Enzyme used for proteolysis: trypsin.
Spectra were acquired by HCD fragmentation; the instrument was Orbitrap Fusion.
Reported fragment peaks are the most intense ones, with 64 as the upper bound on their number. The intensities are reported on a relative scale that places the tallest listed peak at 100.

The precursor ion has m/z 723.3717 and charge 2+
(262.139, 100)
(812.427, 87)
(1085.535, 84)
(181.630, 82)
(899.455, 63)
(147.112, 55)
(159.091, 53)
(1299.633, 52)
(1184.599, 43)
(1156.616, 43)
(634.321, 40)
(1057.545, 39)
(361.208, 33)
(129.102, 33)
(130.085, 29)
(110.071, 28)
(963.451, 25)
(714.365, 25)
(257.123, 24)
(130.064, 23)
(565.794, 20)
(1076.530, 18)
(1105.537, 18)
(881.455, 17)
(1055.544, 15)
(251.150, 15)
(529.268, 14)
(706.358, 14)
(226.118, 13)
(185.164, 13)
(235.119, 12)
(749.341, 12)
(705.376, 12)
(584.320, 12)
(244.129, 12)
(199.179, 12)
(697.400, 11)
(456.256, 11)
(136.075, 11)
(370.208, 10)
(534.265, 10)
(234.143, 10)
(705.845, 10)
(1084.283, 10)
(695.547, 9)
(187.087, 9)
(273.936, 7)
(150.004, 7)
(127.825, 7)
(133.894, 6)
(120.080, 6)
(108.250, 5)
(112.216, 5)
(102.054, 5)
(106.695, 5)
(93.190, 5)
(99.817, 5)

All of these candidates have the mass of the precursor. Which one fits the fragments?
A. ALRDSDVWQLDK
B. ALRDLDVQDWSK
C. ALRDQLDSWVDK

C, i.e. ALRDQLDSWVDK. The b and y ion matches total 6 for A, 5 for B and 13 for C.

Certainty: very high, 99%
Interpreted peaks:
y1+	147.112
y2+	262.139
y3+	361.208
y5+	634.321
y6+	749.341
b4+	456.256
b5+	584.320
b6+	697.400
b7+	812.427
b8+	899.455
b9+	1085.535
b10+	1184.599
b11+	1299.633
y1-H2O+	129.102
y1-NH3+	130.085
y2-H2O+	244.129
y4-H2O+	529.268
b8-H2O+	881.455
b9-H2O++	534.265
a9+	1057.545
a10+	1156.616
p-H2O++	714.365
imm. W	159.091